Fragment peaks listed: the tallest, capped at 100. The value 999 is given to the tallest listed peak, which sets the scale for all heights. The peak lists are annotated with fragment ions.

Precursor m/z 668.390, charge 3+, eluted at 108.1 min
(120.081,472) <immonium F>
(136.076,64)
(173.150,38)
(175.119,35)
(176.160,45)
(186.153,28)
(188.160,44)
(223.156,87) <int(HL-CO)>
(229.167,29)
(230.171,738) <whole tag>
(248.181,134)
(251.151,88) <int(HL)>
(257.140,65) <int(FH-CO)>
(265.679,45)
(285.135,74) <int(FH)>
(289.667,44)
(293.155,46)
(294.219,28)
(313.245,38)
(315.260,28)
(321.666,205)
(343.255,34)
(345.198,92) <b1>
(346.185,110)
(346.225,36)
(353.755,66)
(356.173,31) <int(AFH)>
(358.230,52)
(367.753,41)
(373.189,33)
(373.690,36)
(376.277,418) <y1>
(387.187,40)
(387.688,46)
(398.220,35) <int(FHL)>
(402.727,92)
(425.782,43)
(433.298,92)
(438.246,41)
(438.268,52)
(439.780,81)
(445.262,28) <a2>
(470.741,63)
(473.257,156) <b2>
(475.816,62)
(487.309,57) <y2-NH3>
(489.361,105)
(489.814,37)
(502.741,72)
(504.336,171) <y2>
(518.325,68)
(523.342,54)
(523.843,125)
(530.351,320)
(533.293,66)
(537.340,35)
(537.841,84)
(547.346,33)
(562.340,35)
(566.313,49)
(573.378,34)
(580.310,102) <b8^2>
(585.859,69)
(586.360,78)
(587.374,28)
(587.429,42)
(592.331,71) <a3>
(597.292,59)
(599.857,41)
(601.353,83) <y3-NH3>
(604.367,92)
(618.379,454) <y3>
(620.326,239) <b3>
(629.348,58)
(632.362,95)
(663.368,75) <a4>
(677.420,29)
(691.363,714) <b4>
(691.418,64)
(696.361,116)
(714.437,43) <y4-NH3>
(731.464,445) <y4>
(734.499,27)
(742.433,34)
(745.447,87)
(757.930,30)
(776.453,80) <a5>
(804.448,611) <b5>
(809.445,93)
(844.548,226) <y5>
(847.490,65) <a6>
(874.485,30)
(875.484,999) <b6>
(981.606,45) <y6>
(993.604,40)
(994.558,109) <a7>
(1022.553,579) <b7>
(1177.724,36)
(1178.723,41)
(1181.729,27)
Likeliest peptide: (tmt)-DQFALAFHLINQK(tmt)
Est. probability: 99%
Mods: a TMT 6/10/11-plex tag on the N-terminus and a TMT 6/10/11-plex tag on K13; Calculated monoisotopic mass: 2002.1406 Da; Matched intensity: 64%; Taxon: Mus musculus; Observed mass: 2002.148 Da; Stretches of unproven order: none

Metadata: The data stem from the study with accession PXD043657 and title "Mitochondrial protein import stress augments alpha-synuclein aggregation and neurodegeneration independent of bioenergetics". The sample was prepared from Mus musculus. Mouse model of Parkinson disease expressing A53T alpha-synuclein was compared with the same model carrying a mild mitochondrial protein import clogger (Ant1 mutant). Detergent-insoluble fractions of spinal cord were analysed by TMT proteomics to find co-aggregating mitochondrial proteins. The sample: material: spinal cord, Triton X-100 insoluble fraction; extract: 0.5% Triton X-100 insoluble fraction. Protease: trypsin. Tandem mass spectra were obtained on Orbitrap Fusion Lumos.